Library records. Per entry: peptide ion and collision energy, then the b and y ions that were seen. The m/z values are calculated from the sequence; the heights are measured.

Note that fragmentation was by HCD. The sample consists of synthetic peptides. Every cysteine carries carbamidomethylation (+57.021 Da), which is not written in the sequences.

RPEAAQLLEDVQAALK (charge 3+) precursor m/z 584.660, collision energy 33
mass=147.11, height=11 = y1
mass=254.16, height=3 = b2
mass=260.20, height=8 = y2
mass=263.14, height=4 = b5++
mass=327.17, height=16 = b6++
mass=331.23, height=9 = y3
mass=383.20, height=2 = b3
mass=383.71, height=10 = b7++
mass=402.27, height=16 = y4
mass=440.26, height=2 = b8++
mass=454.24, height=11 = b4
mass=504.78, height=2 = b9++
mass=525.28, height=28 = b5
mass=530.33, height=12 = y5
mass=629.40, height=16 = y6
mass=653.34, height=100 = b6
mass=744.43, height=32 = y7
mass=766.42, height=77 = b7
mass=873.47, height=61 = y8
mass=879.50, height=12 = b8
mass=986.55, height=19 = y9
mass=1008.55, height=2 = b9
mass=1099.64, height=5 = y10
mass=1123.57, height=10 = b10

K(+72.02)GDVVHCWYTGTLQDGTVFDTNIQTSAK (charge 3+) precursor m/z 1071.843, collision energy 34
mass=147.11, height=22 = y1
mass=218.15, height=14 = y2
mass=258.14, height=9 = b2
mass=305.18, height=16 = y3
mass=373.17, height=31 = b3
mass=406.23, height=29 = y4
mass=472.24, height=16 = b4
mass=534.29, height=34 = y5
mass=571.31, height=20 = b5
mass=647.37, height=17 = y6
mass=708.37, height=29 = b6
mass=761.42, height=15 = y7
mass=862.46, height=39 = y8
mass=977.49, height=44 = y9
mass=1124.56, height=100 = y10
mass=1223.63, height=32 = y11
mass=1324.67, height=31 = y12
mass=1375.61, height=18 = b11
mass=1381.70, height=29 = y13
mass=1496.72, height=20 = y14
mass=1507.20, height=6 = y27++

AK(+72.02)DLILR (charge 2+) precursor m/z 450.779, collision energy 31
mass=175.12, height=25 = y1
mass=257.69, height=1 = y4++
mass=272.16, height=20 = b2
mass=288.20, height=12 = y2
mass=315.20, height=1 = y5++
mass=387.19, height=15 = b3
mass=401.29, height=13 = y3
mass=415.26, height=11 = y6++
mass=500.27, height=5 = b4
mass=514.37, height=26 = y4
mass=629.40, height=100 = y5
mass=829.51, height=8 = y6

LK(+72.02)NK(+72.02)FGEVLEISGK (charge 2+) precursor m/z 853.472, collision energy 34
mass=147.11, height=56 = y1
mass=204.13, height=35 = y2
mass=291.17, height=79 = y3
mass=314.21, height=100 = b2
mass=404.25, height=42 = y4
mass=428.25, height=36 = b3
mass=533.29, height=36 = y5
mass=628.37, height=29 = b4
mass=646.38, height=34 = y6
mass=745.45, height=24 = y7
mass=931.51, height=79 = y9
mass=1060.57, height=13 = b8
mass=1078.58, height=63 = y10
mass=1278.69, height=15 = y11
mass=1392.74, height=43 = y12

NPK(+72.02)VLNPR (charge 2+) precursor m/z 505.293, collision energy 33
mass=175.12, height=11 = y1
mass=212.10, height=3 = b2
mass=272.17, height=23 = y2
mass=386.21, height=23 = y3
mass=399.75, height=2 = y6++
mass=412.22, height=14 = b3
mass=448.27, height=74 = y7++
mass=499.30, height=64 = y4
mass=511.29, height=4 = b4
mass=598.37, height=100 = y5
mass=624.37, height=4 = b5
mass=798.48, height=41 = y6
mass=895.54, height=6 = y7